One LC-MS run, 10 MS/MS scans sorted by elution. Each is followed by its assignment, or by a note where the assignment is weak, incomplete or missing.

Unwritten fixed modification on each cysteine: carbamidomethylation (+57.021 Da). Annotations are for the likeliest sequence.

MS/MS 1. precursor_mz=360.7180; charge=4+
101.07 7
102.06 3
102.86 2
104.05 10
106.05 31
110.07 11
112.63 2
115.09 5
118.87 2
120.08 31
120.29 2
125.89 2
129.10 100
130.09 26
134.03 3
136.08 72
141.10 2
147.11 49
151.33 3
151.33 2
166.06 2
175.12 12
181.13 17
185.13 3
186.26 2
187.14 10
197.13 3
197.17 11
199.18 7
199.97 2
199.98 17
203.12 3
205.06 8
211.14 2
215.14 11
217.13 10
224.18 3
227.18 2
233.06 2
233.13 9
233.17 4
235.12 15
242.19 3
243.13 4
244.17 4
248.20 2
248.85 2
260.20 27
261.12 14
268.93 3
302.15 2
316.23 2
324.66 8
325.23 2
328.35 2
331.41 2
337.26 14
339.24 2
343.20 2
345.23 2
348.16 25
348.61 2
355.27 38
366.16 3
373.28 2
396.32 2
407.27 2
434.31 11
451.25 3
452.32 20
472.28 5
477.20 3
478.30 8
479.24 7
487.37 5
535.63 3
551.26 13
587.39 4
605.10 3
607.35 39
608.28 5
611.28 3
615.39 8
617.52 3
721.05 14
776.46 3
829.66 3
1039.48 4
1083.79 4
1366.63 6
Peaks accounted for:
- y1 +K, 147.11
- y2 +I, 260.20
- y3 +F, 407.27
- b2 +KL, 242.19
- b3 +L, 355.27
- y1-H2O, 129.10
- y1-NH3, 130.09
- b2-H2O, 224.18
- b3-H2O, 337.26
- Imm-Q, 101.07
- Imm-E, 102.06
- Imm-F, 120.08
Proposed sequence: KLLFLAEQSFIK with an M+3 precursor
Posterior probability: 65%
Runners-up: KLLFLAEQ(deam)SFIK with an M+2 precursor [25%]
Deamidation and a 13C precursor both add about 1 Da.
Protein: Glutamine-dependent NAD(+) synthetase (nadE, A0A0B7GZR1)

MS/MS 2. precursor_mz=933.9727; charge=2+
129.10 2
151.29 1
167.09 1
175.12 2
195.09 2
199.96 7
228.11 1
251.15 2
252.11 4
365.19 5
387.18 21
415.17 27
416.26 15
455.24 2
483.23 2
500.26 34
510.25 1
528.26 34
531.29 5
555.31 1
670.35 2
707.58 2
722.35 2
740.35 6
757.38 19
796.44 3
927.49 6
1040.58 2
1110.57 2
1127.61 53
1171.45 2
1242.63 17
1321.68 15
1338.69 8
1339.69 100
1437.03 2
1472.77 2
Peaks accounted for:
- y1 +R, 175.12
- y3 +QL, 416.26
- y4 +D, 531.29
- y6 +PE, 757.38
- y8 +GI, 927.49
- y9 +I, 1040.58
- y10 +S, 1127.61
- y11 +N(deam), 1242.63
- y12 +P, 1339.69
- y12++, 670.35
- b4, 415.17
- b5 +L, 528.26
- y8-H2O++, 455.24
- y12-H2O, 1321.68
- b5-H2O, 510.25
- a4, 387.18
- a5, 500.26
- int GH-CO, 167.09
- int GH, 195.09
- int HL, 251.15
- int GGH, 252.11
- int GGHL, 365.19
Proposed sequence: YGGHLPN(deam)SIGIPEDQLR
Posterior probability: 99%
Runners-up: none found
Theoretical neutral mass: 1865.9272 Da | Intensity explained: 90% | Backbone bonds with an ion: 10 of 16 | Protein: Class II fructose-1,6-bisphosphate aldolase (fba, A0A0B7GVL6)

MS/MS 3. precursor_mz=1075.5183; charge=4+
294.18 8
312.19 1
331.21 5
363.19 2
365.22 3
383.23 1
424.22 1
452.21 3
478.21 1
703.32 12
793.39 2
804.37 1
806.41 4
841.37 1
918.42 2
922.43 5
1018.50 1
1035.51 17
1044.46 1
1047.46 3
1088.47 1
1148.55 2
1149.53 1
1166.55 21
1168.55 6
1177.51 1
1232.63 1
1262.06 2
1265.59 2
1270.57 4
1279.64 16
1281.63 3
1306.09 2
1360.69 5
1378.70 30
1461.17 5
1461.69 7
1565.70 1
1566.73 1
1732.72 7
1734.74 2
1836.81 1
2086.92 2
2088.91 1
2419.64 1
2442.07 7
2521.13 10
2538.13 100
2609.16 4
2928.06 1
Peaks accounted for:
- y3 +SEK, 363.19
- y4 +D, 478.21
- y6 +PQ, 703.32
- y7 +T, 804.37
- y8 +N, 918.42
- y9 +E, 1047.46
- y15, 1732.72
- y18 +PEK, 2086.92
- y23, 2538.13
- y24 +A, 2609.16
- b7, 793.39
- b8 +E, 922.43
- b9 +I, 1035.51
- b10 +M, 1166.55
- b11 +L, 1279.64
- b12 +V, 1378.70
- b10-H2O, 1148.55
- b10-NH3, 1149.53
- b12-H2O, 1360.69
- int PLT, 312.19
- int PLTA, 383.23
- int PPEGA, 452.21
Proposed sequence: ENLIHGEEIMLVPLTAPPEGAPEKPAEQMEENTPQDSEK with an M+1 precursor
Posterior probability: 90%
Runners-up: none found
Theoretical neutral mass: 4297.0406 Da | Intensity explained: 74% | Backbone bonds with an ion: 16 of 38

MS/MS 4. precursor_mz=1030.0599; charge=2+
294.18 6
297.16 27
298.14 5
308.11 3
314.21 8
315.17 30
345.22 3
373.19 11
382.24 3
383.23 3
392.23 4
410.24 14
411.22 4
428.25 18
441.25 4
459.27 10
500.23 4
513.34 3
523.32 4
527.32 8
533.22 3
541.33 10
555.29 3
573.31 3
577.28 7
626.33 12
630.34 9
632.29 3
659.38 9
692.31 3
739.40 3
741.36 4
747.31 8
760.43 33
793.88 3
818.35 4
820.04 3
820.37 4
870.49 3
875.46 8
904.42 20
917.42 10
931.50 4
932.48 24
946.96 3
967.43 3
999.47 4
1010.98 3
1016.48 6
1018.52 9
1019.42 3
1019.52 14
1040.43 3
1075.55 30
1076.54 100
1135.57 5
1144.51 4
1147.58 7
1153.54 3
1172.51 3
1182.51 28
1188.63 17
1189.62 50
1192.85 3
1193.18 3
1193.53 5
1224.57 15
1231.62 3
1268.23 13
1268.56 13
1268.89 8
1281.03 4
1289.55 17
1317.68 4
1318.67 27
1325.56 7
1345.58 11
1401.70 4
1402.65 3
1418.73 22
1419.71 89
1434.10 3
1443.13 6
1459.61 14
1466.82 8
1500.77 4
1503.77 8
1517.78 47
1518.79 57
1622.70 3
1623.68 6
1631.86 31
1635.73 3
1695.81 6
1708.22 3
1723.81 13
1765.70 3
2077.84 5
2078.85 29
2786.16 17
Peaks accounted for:
- y3 +LGR, 345.22
- y4 +N, 459.27
- y6 +SI, 659.38
- y7 +T, 760.43
- y8 +N(deam), 875.46
- y9 +G, 932.48
- y10 +S, 1019.52
- y11 +G, 1076.54
- y12 +I, 1189.62
- y13 +E, 1318.67
- y14 +T, 1419.71
- y15 +V, 1518.79
- y16 +I, 1631.86
- b3 +LNS, 315.17
- b4 +L, 428.25
- b5 +I, 541.33
- b8 +VTE, 870.49
- y14-H2O, 1401.70
- y15-H2O, 1500.77
- b3-H2O, 297.16
- b3-NH3, 298.14
- b4-H2O, 410.24
- b4-NH3, 411.22
- b5-H2O, 523.32
- a5, 513.34
- int SLI, 314.21
Proposed sequence: LNSLIVTEIGSGN(deam)TSINLGR
Posterior probability: 99%
Runners-up: none found
Theoretical neutral mass: 2058.0957 Da | Intensity explained: 50% | Backbone bonds with an ion: 14 of 19 | Protein: S46 family peptidase (FUT82_12200, A0A0B7GRI3)

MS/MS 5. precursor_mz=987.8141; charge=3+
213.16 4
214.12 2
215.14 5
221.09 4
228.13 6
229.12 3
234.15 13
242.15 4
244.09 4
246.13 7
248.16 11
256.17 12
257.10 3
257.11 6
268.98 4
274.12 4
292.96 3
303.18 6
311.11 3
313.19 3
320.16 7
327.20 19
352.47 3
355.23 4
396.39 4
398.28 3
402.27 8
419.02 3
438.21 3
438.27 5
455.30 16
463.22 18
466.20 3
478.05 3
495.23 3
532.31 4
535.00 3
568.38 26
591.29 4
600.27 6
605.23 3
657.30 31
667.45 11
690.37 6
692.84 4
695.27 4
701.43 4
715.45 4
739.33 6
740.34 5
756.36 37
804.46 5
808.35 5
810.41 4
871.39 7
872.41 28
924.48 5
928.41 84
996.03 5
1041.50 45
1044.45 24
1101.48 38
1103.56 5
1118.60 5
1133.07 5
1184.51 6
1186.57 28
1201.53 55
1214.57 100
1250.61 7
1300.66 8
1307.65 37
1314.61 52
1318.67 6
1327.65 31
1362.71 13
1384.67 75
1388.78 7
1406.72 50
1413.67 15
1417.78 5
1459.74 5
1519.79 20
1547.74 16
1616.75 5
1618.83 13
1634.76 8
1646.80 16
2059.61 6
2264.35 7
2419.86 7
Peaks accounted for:
- y2 +SK, 234.15
- y4 +ND, 463.22
- y5 +H, 600.27
- y6 +G, 657.30
- y7 +V, 756.36
- y8 +D, 871.39
- y9 +G, 928.41
- y10 +I, 1041.50
- y11 +C, 1201.53
- y12 +L, 1314.61
- y13 +V, 1413.67
- b8, 872.41
- b10 +GD, 1044.45
- b11 +G, 1101.48
- b12 +I, 1214.57
- b13 +I, 1327.65
- b14 +G, 1384.67
- b14++, 692.84
- b15 +Y, 1547.74
- b16 +V, 1646.80
- y7-NH3, 739.33
- y11-NH3, 1184.51
- y15-NH3, 1616.75
- a12, 1186.57
- int VL, 213.16
- int GY, 221.09
- int LD, 229.12
- int LC-CO, 246.13
- int LC, 274.12
- int GYV, 320.16
Proposed sequence: ADVSLDRN(deam)GDGIIGYVLCIGDVGHNDSK with an M+1 precursor
Posterior probability: 90%
Runners-up: none found
Theoretical neutral mass: 2959.3982 Da | Intensity explained: 63% | Backbone bonds with an ion: 17 of 27

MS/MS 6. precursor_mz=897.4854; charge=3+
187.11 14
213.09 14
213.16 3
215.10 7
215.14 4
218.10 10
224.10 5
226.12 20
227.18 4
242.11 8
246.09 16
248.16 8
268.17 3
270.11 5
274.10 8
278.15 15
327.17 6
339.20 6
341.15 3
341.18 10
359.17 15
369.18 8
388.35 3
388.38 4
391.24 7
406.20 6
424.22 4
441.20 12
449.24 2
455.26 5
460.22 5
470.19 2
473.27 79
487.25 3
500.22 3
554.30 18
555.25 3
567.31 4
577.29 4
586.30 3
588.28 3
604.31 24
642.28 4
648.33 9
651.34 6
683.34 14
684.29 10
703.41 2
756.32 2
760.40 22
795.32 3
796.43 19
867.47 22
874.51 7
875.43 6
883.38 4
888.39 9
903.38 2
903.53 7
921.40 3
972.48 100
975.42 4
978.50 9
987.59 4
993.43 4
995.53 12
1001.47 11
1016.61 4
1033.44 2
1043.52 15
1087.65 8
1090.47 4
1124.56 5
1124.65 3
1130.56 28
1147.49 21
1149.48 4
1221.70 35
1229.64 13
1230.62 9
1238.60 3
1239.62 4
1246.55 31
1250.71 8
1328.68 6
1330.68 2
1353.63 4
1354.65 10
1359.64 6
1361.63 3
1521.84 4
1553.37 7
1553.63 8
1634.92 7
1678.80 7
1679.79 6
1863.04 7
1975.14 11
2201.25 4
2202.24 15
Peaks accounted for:
- y5, 449.24
- y7 +GA, 577.29
- y8 +A, 648.33
- y10 +LI, 874.51
- y11 +L, 987.59
- y12 +H, 1124.65
- y13 +P, 1221.70
- y16 +AQT, 1521.84
- y17 +L, 1634.92
- y19 +LD, 1863.04
- y22 +PQL, 2201.25
- b2 +DV, 215.10
- b5-H2O, 470.19
- a2, 187.11
- y22 isotope, 2202.24
Proposed sequence: DVTGDPQLLDLAQTPHLLIAGATGSGK with an M+2 precursor
Posterior probability: 90%
Runners-up: none found
Theoretical neutral mass: 2687.4130 Da | Intensity explained: 13% | Backbone bonds with an ion: 12 of 26

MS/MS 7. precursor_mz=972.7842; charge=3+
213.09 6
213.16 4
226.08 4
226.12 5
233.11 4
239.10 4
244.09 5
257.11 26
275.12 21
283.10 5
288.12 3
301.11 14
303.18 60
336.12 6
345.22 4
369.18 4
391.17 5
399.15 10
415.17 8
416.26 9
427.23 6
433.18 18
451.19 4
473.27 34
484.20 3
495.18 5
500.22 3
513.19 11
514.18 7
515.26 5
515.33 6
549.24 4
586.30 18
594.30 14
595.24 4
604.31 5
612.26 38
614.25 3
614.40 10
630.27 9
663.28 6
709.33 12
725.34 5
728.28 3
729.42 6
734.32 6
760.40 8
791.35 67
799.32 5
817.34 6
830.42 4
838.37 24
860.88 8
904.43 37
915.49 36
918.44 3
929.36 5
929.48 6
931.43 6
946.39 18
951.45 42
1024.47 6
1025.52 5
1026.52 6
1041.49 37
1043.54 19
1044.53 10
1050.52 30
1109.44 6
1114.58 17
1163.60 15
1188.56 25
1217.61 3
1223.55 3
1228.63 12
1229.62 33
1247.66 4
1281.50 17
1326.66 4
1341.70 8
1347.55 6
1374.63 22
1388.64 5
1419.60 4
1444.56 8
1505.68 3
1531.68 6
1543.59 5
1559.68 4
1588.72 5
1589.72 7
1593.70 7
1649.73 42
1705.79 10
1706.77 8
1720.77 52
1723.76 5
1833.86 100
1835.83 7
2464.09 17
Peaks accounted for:
- y3 +GIR, 345.22
- y4 +A, 416.26
- y5 +V, 515.33
- y6 +V, 614.40
- y7 +D, 729.42
- y9 +GE, 915.49
- y10 +Q, 1043.54
- y11 +A, 1114.58
- y12 +N, 1228.63
- b2 +DP, 213.09
- b12, 1281.50
- b13 +Y, 1444.56
- y10-NH3, 1026.52
Proposed sequence: DPSTGEN(deam)VFM(ox)GEYLMNAQGEDVVAGIR
Posterior probability: 45%
Runners-up: DPSTGENVFMGEYLM(ox)NAQGEDVVAGIR with an M+1 precursor [40%]; DPSTGENVFM(ox)GEYLMNAQGEDVVAGIR with an M+1 precursor [5%]

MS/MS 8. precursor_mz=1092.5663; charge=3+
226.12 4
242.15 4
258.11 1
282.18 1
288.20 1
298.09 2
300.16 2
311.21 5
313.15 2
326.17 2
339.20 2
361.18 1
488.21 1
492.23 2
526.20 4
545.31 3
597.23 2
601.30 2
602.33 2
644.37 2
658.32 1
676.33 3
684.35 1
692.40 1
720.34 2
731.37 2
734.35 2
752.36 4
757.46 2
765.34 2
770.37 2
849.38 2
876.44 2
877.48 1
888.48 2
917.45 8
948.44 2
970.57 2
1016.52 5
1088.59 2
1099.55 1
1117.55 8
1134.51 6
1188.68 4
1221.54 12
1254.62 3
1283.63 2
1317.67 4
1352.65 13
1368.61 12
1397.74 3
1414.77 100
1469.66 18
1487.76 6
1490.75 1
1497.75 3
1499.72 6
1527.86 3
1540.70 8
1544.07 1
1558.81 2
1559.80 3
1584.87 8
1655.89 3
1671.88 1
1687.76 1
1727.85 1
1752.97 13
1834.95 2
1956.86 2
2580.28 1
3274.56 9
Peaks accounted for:
- y8, 888.48
- y10 +SL, 1088.59
- y12 +ND, 1317.67
- y14 +GI, 1487.76
- y15 +A, 1558.81
- y16 +L, 1671.88
- y17 +Y, 1834.95
- b3 +AVA, 242.15
Proposed sequence: AVALDPQSYFAYIYLAGINDSLGNKEEAIK with an M+2 precursor
Posterior probability: 90%
Runners-up: none found
Theoretical neutral mass: 3272.6605 Da | Intensity explained: 7% | Backbone bonds with an ion: 8 of 29

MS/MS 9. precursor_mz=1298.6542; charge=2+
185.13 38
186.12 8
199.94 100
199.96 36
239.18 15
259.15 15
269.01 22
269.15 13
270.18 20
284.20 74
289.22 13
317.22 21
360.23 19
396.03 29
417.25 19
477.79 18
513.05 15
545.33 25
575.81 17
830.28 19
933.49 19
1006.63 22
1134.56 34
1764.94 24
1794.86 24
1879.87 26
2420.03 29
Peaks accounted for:
- y3 +GLK, 317.22
- y5 +LD, 545.33
- y10, 1134.56
- b2 +IA, 185.13
- b3 +V, 284.20
- int AVV, 270.18
- int AVVF, 417.25
Proposed sequence: IAVVFWSGTGNTEVMANCILDGLK with an M+1 precursor
Posterior probability: 90%
Runners-up: none found
Theoretical neutral mass: 2594.2873 Da | Intensity explained: 32% | Backbone bonds with an ion: 5 of 23 | Protein: Flavodoxin (fldA, A0A0B7GTZ1)

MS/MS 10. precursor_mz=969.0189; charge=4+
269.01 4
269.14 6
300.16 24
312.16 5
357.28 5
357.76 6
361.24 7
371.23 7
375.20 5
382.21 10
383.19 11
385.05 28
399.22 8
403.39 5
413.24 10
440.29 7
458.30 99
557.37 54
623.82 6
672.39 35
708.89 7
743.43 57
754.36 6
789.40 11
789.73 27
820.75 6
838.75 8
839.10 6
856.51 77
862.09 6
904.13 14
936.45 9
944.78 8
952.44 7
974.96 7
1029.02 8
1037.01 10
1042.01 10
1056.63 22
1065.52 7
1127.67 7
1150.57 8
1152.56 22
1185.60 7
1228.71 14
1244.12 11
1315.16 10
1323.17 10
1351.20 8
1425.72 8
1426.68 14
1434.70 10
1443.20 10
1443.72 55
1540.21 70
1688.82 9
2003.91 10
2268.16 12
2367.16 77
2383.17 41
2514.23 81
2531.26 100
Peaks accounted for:
- y3 +TIK, 361.24
- y4 +P, 458.30
- y5 +V, 557.37
- y6 +D, 672.39
- y7 +A, 743.43
- y8 +L, 856.51
- y10 +SI, 1056.63
- y11 +A, 1127.67
- y12 +T, 1228.71
- b23, 2531.26
- y4-H2O, 440.29
- b3-NH3, 312.16
- b4-H2O, 382.21
- b4-NH3, 383.19
- b19-NH3++, 1042.01
- b22-NH3, 2367.16
- b23-NH3, 2514.23
- b27-NH3++, 1443.72
- int AVE, 300.16
- int LADV, 399.22
- int ILAD, 413.24
Proposed sequence: QSIALAAVEHQDLETVQHEGLNFITASILADVPTIK with an M+1 precursor
Posterior probability: 85%
Runners-up: none found
Theoretical neutral mass: 3871.0367 Da | Intensity explained: 62% | Backbone bonds with an ion: 10 of 35 | Protein: Uncharacterized protein (FUT82_04350, A0A0B7GTC2)

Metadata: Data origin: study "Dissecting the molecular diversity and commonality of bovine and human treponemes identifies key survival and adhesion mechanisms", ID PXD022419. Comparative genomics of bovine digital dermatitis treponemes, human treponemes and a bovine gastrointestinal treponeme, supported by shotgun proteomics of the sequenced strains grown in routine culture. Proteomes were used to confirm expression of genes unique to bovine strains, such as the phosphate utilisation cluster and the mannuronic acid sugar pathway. Conditions of this sample: organism: Treponema phagedenis; material: cell pellet. Digest: trypsin. Note that the instrument was Q Exactive.